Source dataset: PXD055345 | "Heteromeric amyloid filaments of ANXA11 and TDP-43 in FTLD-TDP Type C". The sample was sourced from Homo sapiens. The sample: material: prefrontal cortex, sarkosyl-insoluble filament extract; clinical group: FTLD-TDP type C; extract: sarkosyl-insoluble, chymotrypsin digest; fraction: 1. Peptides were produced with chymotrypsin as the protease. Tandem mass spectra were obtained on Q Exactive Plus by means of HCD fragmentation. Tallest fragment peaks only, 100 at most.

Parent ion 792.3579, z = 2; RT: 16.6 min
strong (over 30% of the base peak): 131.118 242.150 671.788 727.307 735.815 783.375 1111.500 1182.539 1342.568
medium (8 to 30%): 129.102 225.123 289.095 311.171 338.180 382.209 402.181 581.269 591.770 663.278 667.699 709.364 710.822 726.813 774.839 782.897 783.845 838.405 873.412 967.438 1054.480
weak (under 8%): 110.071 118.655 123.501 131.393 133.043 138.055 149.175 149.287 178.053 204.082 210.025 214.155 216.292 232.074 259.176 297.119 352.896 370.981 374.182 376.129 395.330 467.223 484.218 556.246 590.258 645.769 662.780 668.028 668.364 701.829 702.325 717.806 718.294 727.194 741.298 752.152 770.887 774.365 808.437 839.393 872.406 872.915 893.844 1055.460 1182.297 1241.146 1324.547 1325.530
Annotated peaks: 133.043 C(cam) immonium | 204.082 int(C(+57.02)A-CO) | 214.155 a2 | 225.123 b2-NH3 | 232.074 int(C(+57.02)A) | 242.150 b2 | 289.095 int(QC(+57.02)) | 338.180 y2 | 374.182 a3 | 376.129 int(C(+57.02)AGS) | 402.181 b3 | 467.223 y3 | 556.246 y9^2+ | 581.269 y4 | 591.770 y10^2+ | 662.780 y11-H2O^2+ | 663.278 y11-NH3^2+ | 671.788 y11^2+ | 701.829 b12^2+ | 709.364 y5 | 726.813 y12-H2O^2+ | 727.307 y12-NH3^2+ | 735.815 y12^2+ | 783.845 p-NH3^2+ | 838.405 y6 | 967.438 y7 | 1054.480 y8 | 1111.500 y9 | 1182.539 y10 | 1324.547 y11-H2O | 1325.530 y11-NH3 | 1342.568 y11
Likeliest peptide: IQC(+57.02)AGSEEKNERY
Est. probability: 0.99
Calculated mass: 1582.7046 Da; Precursor mass error: -2.1 ppm; Bond coverage: 12 of 12; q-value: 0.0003; Protein match: Rho guanine nucleotide exchange factor 7 (ARHGEF7, Q14155); Taxon: Homo sapiens; Residues the ladder does not order: none